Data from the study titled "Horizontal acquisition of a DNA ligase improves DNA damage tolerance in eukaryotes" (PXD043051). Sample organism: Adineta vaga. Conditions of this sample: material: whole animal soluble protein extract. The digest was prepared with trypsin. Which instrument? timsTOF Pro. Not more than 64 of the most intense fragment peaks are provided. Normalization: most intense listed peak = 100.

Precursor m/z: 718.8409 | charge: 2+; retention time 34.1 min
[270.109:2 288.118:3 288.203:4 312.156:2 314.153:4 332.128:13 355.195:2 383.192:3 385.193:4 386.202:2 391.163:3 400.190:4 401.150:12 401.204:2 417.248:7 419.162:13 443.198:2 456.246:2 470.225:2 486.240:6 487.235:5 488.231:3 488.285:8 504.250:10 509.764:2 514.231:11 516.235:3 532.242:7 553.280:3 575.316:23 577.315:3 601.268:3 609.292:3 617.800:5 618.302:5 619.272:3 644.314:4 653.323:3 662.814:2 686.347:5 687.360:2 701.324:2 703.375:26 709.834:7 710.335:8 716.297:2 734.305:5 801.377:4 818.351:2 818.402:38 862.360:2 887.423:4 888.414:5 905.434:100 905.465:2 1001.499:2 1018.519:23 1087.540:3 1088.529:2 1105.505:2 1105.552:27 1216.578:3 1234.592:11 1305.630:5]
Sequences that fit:
- M(ox)AESLADQSAEIR (confidence 75%)
- none of these (confidence 25%)
Measured neutral mass: 1435.667 Da
Fragment assignments: 288.20 (y2 +IR), 417.25 (y3 +E), 488.29 (y4 +A), 575.32 (y5 +S), 703.38 (y6 +Q), 818.40 (y7 +D), 619.27 (b6), 734.31 (b7 +D), 862.36 (b8 +Q), 686.35 (y6-17), 801.38 (y7-17), 601.27 (b6-18), 716.30 (b7-18), 709.83 (precursor-18(2+)), 710.34 (precursor-17(2+)), 270.11 (int AES-18), 288.12 (int AES), 401.20 (int AESL)